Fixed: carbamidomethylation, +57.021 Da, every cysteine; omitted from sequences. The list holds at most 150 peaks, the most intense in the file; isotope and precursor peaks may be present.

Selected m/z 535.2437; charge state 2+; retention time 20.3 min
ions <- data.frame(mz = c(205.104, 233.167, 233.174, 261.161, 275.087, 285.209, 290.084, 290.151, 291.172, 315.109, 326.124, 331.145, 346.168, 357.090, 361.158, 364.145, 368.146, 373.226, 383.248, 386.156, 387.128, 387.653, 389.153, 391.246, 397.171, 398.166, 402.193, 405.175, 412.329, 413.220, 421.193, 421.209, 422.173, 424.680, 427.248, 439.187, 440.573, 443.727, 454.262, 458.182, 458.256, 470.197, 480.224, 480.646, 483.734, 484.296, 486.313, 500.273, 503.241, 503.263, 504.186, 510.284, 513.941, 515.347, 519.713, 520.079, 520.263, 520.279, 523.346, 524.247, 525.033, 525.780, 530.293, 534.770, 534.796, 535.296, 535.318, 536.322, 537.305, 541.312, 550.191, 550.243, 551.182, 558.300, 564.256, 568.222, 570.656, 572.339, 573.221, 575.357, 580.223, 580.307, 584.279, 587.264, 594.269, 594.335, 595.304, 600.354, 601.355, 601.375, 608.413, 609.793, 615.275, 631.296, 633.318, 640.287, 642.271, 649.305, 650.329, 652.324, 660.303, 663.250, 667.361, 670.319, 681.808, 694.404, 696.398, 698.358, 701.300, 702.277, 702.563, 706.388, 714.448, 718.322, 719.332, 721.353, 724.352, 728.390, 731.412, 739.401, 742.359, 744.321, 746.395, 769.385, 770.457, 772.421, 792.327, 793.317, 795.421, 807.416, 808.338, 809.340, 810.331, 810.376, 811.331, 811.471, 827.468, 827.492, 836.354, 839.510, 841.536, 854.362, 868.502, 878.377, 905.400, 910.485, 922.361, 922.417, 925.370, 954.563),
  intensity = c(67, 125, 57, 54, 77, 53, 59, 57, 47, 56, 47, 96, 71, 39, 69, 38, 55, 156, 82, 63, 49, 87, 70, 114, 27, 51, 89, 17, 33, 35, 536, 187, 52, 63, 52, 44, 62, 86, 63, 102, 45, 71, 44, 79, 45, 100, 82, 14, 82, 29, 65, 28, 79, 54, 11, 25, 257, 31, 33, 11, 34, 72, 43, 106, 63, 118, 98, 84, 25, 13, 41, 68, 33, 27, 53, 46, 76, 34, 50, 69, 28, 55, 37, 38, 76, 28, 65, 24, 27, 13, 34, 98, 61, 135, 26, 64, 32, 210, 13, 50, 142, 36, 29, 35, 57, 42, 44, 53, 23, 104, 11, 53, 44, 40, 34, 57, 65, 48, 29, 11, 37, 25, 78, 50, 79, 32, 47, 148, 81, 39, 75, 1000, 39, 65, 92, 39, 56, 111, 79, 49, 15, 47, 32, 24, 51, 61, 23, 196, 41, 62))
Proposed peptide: FICEVCNK [50%] / FLCEVCNK [50%]
Fragment assignments for the first candidate:
b6: 809.34
b3: 421.19
y4: 520.26
b5: 649.31
y7: 922.42
b5-H2O: 631.30
a2: 233.17
int CEV: 389.15
b4: 550.24
b2: 261.16
y7-NH3: 905.40
y6²⁺: 405.18

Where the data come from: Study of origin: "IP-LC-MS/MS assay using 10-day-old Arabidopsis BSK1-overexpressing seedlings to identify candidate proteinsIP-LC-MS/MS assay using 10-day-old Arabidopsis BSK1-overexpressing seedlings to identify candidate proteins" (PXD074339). The sample under study is from Arabidopsis thaliana. Sample conditions: material: seedlings; time: 10 days; extract: anti-GFP immunoprecipitation. Cleaved with trypsin. MS/MS on timsTOF Pro, fragmentation by CID.